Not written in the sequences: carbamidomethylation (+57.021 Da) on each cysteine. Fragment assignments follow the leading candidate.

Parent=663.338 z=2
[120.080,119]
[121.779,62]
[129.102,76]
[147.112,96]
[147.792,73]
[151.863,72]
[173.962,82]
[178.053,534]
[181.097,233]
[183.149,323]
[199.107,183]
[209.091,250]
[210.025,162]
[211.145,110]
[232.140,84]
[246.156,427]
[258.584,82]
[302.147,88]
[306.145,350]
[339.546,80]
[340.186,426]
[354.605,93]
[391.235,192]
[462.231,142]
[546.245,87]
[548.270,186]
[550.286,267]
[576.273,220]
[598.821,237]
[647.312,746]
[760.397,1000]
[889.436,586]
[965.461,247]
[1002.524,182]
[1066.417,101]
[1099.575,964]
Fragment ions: 246.156: y2+, 462.231: y4+, 576.273: y5+, 647.312: y6+, 760.397: y7+, 889.436: y8+, 1002.524: y9+, 1099.575: y10+, 550.286: y10++, 598.821: y11++, 209.091: b2-H2O+, 306.145: b3-H2O+, 548.270: b5-H2O+, 199.107: a2+, 183.149: int(PL-CO), 211.145: int(PL), 340.186: int(PLE)
Interpretation: EPPLELANTDAR
Certainty: very strong
Alternatives: none
Explained intensity: 72%
Cleavages seen: 9 of 11
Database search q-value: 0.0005
Source protein: Actin-related protein 2/3 complex subunit 2 (Arpc2, Q9VIM5)
Residues: 204-215
Protein's organism: Drosophila melanogaster
Residues the ladder does not order: T9-D10, A11-R12

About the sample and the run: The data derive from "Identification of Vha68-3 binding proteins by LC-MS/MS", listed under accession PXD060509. This one is from Drosophila melanogaster. HA-tag immunoprecipitation from transfected S2 cells; SDS-PAGE, in-gel trypsin digestion, StageTip desalting; Easy-nLC 1200 C18 nanoLC, Orbitrap Fusion Lumos DDA with HCD; label-free quantification. Experimental condition: strain: S2 cell line; material: cells; extract: anti-HA immunoprecipitate, in-gel digest. The sample was digested using trypsin. Note that the instrument was Orbitrap Fusion Lumos. Charge deconvolution was applied to those fragments whose charge was readable.